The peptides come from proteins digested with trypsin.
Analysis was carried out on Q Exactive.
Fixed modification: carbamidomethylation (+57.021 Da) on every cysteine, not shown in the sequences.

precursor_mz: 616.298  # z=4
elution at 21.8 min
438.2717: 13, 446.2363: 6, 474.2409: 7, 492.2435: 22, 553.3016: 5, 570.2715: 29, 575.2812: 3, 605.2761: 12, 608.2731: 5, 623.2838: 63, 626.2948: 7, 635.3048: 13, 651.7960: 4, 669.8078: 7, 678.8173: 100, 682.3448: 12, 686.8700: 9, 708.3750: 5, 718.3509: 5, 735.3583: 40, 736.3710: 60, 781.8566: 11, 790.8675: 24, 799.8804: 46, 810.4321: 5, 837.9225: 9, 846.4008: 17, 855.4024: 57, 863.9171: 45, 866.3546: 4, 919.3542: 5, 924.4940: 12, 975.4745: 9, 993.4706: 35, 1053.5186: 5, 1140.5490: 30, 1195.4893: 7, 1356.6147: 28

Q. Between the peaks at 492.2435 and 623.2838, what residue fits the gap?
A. Spacing 131.0403 -> methionine (M), residue mass 131.0405.

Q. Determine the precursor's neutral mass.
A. Using (m/z − 1.00728) × 4, the mass is 2461.163 Da.

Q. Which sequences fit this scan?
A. KTFDMIQEISESENKEDYKK (firm, 99%)

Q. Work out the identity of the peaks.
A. y3 at 438.2717, b4-H2O at 474.2409, b4 at 492.2435, y4 at 553.3016, b5-H2O at 605.2761, b5 at 623.2838, y10-H2O++ at 626.2948, y10++ at 635.3048, y11-H2O++ at 669.8078, y11++ at 678.8173, y5 at 682.3448, a6 at 708.3750, b6-H2O at 718.3509, y12++ at 735.3583, b6 at 736.3710, y13-H2O++ at 790.8675, y13++ at 799.8804, y6 at 810.4321, y14-NH3++ at 855.4024, y14++ at 863.9171, y7 at 924.4940, b8-H2O at 975.4745, b8 at 993.4706, y8 at 1053.5186, y9 at 1140.5490, y11 at 1356.6147